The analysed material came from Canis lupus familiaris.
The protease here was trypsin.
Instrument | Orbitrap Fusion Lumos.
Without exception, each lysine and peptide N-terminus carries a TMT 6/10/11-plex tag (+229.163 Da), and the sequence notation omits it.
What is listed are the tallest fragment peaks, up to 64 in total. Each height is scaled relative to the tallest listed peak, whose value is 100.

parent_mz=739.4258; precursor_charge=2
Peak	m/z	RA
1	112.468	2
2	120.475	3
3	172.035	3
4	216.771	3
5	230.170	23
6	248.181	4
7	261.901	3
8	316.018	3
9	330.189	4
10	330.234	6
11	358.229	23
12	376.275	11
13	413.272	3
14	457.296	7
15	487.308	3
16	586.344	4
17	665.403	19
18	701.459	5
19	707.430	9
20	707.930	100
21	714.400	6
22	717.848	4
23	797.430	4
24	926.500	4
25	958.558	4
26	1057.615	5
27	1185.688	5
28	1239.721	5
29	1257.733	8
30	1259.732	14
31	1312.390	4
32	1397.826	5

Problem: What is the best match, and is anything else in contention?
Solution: QVEQM[Oxidation]QLK (0.99)

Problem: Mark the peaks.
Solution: 230.17 [cleaved tag] | 330.23 [a1] | 358.23 [b1] | 376.28 [y1] | 457.30 [b2] | 586.34 [b3] | 707.43 [precursor-CH4SO^2] | 714.40 [b4] | 797.43 [b5-CH4SO]

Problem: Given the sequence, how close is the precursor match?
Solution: Referenced to the computed m/z of 739.4261, the error is -0.4 ppm.